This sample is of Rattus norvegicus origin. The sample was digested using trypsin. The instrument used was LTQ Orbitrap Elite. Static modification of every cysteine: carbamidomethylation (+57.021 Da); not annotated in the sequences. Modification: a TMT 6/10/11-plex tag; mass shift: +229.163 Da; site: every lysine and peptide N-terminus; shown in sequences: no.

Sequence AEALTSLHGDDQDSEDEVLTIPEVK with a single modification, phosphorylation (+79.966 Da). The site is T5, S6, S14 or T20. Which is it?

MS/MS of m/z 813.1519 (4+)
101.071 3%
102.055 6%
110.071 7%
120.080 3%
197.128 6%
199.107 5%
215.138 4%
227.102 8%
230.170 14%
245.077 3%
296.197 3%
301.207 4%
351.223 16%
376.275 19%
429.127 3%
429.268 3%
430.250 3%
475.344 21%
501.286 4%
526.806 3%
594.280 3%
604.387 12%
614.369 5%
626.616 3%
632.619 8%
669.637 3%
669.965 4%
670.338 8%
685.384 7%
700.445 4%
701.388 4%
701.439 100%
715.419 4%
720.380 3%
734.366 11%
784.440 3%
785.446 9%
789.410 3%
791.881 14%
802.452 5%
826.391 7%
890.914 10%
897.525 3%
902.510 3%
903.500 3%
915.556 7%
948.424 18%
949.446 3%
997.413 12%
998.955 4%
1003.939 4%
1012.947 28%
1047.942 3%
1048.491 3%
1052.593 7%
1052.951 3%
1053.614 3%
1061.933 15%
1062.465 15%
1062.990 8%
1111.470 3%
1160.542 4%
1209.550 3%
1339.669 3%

The ion evidence from b16^2 at 997.413, b17^2 at 1061.933 and b18^2 at 1111.470 matches a modified S14 and not a modification on T20. Take b11^2 at 670.338, b12^2 at 734.366 and b13^2 at 791.881: this evidence fits S14 and not S6. The ion evidence from b11^2 at 670.338, b12^2 at 734.366 and b13^2 at 791.881 matches a modified S14 and not a modification on T5. The answer is S14, corresponding to AEALTSLHGDDQDS(+79.97)EDEVLTIPEVK.

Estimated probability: 99%
Peaks accounted for:
m/z 376.275: y1
m/z 475.344: y2
m/z 604.387: y3
m/z 701.439: y4
m/z 351.223: y4^2
m/z 301.207: b1
m/z 430.250: b2
m/z 501.286: b3
m/z 614.369: b4
m/z 715.419: b5
m/z 802.452: b6
m/z 1052.593: b8
m/z 1339.669: b11
m/z 670.338: b11^2
m/z 734.366: b12^2
m/z 791.881: b13^2
m/z 997.413: b16^2
m/z 1061.933: b17^2
m/z 1111.470: b18^2
m/z 784.440: b6-H2O
m/z 897.525: b7-H2O
m/z 826.391: b14-H3PO4^2
m/z 890.914: b15-H3PO4^2
m/z 948.424: b16-H3PO4^2
m/z 1012.947: b17-H3PO4^2
m/z 197.128: internal LT-H2O
m/z 199.107: internal PE-CO
m/z 215.138: internal LT
m/z 227.102: internal PE
m/z 245.077: internal ED
m/z 101.071: imm Q
m/z 102.055: imm E
m/z 110.071: imm H
m/z 230.170: intact tag